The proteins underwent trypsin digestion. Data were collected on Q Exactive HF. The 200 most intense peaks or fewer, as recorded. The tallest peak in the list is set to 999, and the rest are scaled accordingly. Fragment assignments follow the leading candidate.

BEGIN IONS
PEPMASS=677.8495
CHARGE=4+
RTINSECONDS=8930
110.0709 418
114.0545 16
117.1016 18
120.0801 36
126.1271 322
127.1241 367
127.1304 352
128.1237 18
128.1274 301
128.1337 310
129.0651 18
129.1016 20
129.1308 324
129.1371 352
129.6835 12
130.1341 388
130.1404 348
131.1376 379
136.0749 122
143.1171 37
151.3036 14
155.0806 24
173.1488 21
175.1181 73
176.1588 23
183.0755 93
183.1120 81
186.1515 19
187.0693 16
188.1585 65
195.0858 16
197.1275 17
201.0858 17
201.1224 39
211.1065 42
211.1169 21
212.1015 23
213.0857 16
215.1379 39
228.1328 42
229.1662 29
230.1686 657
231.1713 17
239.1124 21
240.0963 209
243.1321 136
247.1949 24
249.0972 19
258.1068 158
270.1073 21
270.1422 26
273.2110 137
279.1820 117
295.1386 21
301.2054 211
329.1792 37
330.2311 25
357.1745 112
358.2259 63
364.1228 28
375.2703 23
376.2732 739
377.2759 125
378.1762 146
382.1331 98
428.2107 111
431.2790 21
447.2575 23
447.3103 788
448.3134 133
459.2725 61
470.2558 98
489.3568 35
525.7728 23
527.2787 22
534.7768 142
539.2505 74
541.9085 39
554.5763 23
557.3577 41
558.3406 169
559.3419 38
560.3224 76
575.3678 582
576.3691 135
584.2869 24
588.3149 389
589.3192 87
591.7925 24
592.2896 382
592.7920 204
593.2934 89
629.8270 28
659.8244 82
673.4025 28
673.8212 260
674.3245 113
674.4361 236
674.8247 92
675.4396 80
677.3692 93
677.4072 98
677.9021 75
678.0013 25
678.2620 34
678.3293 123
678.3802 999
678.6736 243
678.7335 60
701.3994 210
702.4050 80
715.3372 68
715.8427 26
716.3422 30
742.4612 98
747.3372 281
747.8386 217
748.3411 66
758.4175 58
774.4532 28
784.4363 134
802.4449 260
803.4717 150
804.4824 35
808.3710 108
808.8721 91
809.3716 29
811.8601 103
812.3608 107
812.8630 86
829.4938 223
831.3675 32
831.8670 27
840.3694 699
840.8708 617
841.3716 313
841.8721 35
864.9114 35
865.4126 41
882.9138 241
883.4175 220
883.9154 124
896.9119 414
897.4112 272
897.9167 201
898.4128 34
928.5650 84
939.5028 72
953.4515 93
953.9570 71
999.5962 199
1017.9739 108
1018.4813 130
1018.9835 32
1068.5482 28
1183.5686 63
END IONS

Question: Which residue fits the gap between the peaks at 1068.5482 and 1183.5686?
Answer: The difference is 115.0204, which corresponds to aspartate (D), residue mass 115.0269.

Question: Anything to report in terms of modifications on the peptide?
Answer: Yes, a TMT 6/10/11-plex tag on the N-terminus, oxidation on M11 and a TMT 6/10/11-plex tag on K20.

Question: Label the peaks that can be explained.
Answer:
* 447.3103 = y2
* 376.2732 = y1
* 840.3694 = b13++
* 230.1686 = intact tag
* 840.8708 = b13++ iso1
* 575.3678 = y3
* 110.0709 = Imm-H
* 896.9119 = b14++
* 588.3149 = b4
* 130.1341 = tag reporter
* 592.2896 = b9++
* 131.1376 = tag reporter
* 127.1241 = tag reporter
* 127.1304 = tag reporter
* 129.1371 = tag reporter
* 130.1404 = tag reporter
* 129.1308 = tag reporter
* 126.1271 = tag reporter
* 841.3716 = b13++ iso2
* 128.1337 = tag reporter
* 128.1274 = tag reporter
* 747.3372 = b11++
* 897.4112 = b14++ iso1
* 673.8212 = b10++
* 802.4449 = b6
* 674.4361 = y4
* 747.8386 = b11++ iso1
* 701.3994 = b5
* 592.7920 = b9++ iso1
* 897.9167 = b14++ iso2
* 558.3406 = y3-NH3
* 803.4717 = y5
* 534.7768 = b8++
* 243.1321 = EL internal
* 576.3691 = y3 iso1
* 784.4363 = b6-H2O
* 448.3134 = y2 iso1
* 1018.4813 = b16++ iso1
* 377.2759 = y1 iso1
* 136.0749 = Imm-Y
* 674.3245 = b10++ iso1
* 357.1745 = EVQ internal
* 428.2107 = EVQA internal
* 1017.9739 = b16++
* 812.3608 = b12++ iso1
* 811.8601 = b12++
* 470.2558 = b7++
* 382.1331 = HED internal
* 953.4515 = b15++
* 674.8247 = b10++ iso2
* 593.2934 = b9++ iso2
* 589.3192 = b4 iso1
* 812.8630 = b12++ iso2
* 675.4396 = y4 iso1
* 702.4050 = b5 iso1
* 560.3224 = a4
* 939.5028 = b7
* 953.9570 = b15++ iso1
* 748.3411 = b11++ iso2
* 358.2259 = b2
* 1183.5686 = b9
* 459.2725 = b3
* 228.1328 = VQ internal
* 557.3577 = y3-H2O
* 215.1379 = LT internal
* 559.3419 = y3-NH3 iso1
* 804.4824 = y5 iso1
* 841.8721 = b13++ iso3
* 898.4128 = b14++ iso3
* 1018.9835 = b16++ iso2
* 831.3675 = b13-H2O++
* 774.4532 = a6
* 673.4025 = a5
* 1068.5482 = b8
* 364.1228 = HED-H2O internal
* 831.8670 = b13-H2O++ iso1
* 330.2311 = a2
* 525.7728 = b8-H2O++
* 431.2790 = a3
* 211.1169 = TH-CO internal
* 239.1124 = TH internal
* 128.1237 = tag reporter
* 197.1275 = LT-H2O internal
* 231.1713 = intact tag iso1
* 187.0693 = EG internal

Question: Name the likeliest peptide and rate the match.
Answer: (tmt)-GATELTHEDYM(ox)EGILEVQAK(tmt), 0.99

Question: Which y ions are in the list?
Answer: y1, y2, y3, y4 and y5.

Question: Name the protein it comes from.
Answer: 26S proteasome regulatory subunit 6A (Psmc3, O88685, Mus musculus), residues 414 to 433; it is shared, with other genes numbering 1.